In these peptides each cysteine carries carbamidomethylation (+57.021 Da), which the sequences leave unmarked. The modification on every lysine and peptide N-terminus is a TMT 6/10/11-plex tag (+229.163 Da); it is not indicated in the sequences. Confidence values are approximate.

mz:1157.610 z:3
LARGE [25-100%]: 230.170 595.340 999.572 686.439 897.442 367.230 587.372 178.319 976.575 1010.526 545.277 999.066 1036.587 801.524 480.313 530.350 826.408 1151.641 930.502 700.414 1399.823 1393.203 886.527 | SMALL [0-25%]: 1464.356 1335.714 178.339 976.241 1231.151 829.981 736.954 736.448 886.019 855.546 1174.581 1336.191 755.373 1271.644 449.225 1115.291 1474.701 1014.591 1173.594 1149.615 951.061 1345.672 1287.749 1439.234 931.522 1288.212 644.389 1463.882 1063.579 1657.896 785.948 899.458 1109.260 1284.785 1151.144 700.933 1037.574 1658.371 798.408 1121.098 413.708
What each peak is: cleaved tag = 230.17, b(1) = 367.23, b(5)²⁺ = 413.71, b(6)²⁺ = 449.23, b(2) = 480.31, y(3) = 530.35, y(4) = 587.37, b(3) = 595.34, y(8)²⁺ = 644.39, y(5) = 686.44, y(9)²⁺ = 700.93, y(10)²⁺ = 736.45, y(10)²⁺+i = 736.95, b(4) = 755.37, a(5) = 798.41, b(5) = 826.41, y(13)²⁺ = 886.02, y(13)²⁺+i = 886.53, b(6) = 897.44, y(7) = 930.50, y(15)²⁺ = 999.07, y(15)²⁺+i = 999.57, b(7) = 1010.53, y(16)²⁺ = 1063.58, y(17)²⁺ = 1121.10, y(18)²⁺ = 1149.62, b(8) = 1173.59, y(19)²⁺ = 1231.15, y(8) = 1287.75, b(21)²⁺ = 1393.20, b(11) = 1474.70
Candidate sequences: {"HIDCAAIYGN(+0.98)EPEIGEALKEDVGPGK": "95%"}
Modifications: deamidation on N10
Explained intensity: 59%
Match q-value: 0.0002
Protein match: Aldo-keto reductase family 1 member A1 (AKR1A1, P14550)
Taxon: Homo sapiens
Order not shown by the fragments: P12-E13, I14-E16, E20-D21, P24-K26

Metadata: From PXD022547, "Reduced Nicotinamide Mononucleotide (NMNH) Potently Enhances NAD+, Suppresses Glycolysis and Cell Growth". Taxonomy: Homo sapiens. Sample details: material: cultured cells. Digestion of the proteins employed trypsin. Fragmentation was carried out by HCD, with Orbitrap Fusion Lumos as the instrument.